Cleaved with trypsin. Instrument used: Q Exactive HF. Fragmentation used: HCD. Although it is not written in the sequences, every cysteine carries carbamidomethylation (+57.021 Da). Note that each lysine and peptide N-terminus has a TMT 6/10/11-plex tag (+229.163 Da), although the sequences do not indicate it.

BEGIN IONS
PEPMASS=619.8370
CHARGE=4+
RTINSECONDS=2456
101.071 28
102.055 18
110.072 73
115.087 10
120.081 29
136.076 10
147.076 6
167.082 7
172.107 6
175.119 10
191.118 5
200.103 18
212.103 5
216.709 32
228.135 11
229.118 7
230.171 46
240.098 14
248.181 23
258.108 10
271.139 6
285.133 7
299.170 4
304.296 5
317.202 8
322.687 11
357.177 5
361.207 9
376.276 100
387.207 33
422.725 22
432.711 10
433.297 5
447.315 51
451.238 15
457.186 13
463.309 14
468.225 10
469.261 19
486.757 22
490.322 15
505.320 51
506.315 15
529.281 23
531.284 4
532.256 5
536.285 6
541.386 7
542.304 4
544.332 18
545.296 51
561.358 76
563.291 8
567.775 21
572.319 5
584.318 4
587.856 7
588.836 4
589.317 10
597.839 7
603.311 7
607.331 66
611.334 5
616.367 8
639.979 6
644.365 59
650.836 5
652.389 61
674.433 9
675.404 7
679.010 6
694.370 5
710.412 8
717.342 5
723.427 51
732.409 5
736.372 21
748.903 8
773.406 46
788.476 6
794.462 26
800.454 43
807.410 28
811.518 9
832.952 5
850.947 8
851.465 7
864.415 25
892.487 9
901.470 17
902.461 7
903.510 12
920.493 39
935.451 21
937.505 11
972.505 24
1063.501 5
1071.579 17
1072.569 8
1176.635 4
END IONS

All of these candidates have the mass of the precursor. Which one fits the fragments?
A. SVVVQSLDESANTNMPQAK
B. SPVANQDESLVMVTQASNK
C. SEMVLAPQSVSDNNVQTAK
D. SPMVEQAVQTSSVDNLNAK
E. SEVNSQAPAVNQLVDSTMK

D.

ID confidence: confident
What each peak is: 101.071 (imm. Q) | 102.055 (imm. E) | 230.171 (intact tag) | 299.170 (internal QAV) | 317.202 (b1) | 357.177 (internal VEQ) | 376.276 (y1) | 447.315 (y2) | 544.332 (y3-NH3) | 545.296 (b3) | 561.358 (y3) | 588.836 (y9 2+) | 616.367 (a4) | 644.365 (b4) | 674.433 (y4) | 694.370 (y11-H2O 2+) | 773.406 (b5) | 788.476 (y5) | 901.470 (b6) | 903.510 (y6) | 972.505 (b7) | 1071.579 (b8) | 1072.569 (y8-NH3) | 1176.635 (y9)